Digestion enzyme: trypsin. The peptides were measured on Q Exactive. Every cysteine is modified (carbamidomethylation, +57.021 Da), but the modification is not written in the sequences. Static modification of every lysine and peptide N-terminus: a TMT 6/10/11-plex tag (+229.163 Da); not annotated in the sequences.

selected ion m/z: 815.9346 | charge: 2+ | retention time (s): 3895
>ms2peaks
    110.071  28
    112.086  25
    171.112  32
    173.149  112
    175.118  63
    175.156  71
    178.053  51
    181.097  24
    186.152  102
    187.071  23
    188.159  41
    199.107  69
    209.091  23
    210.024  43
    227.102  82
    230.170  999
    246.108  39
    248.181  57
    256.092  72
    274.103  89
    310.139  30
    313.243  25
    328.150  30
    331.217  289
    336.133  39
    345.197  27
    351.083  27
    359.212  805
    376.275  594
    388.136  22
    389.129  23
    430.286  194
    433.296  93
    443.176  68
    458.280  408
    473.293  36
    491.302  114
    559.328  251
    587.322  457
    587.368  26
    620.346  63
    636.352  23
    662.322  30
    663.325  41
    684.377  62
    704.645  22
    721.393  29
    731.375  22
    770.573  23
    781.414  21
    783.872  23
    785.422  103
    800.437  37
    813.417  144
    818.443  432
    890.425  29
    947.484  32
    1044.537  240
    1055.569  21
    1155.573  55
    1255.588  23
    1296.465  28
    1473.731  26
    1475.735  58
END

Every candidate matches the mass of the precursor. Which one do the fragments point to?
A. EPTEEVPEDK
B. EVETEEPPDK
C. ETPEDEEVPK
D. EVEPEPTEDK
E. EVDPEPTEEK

Which one? D, EVEPEPTEDK.

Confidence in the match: almost certain
Matched peaks:
171.112 → int. PT-CO
181.097 → int. PT-H2O
199.107 → int. PT
209.091 → int. EP-H2O
227.102 → int. EP
230.170 → whole tag
310.139 → int. EPT-H2O
328.150 → int. EPT
331.217 → a1
359.212 → b1
376.275 → y1
430.286 → a2
443.176 → int. PTED
458.280 → b2
473.293 → y2-H2O
491.302 → y2
559.328 → a3
587.322 → b3
620.346 → y3
684.377 → b4
721.393 → y4
785.422 → a5
800.437 → y5-H2O
813.417 → b5
818.443 → y5
947.484 → y6
1044.537 → y7
1155.573 → y8-H2O
1255.588 → b9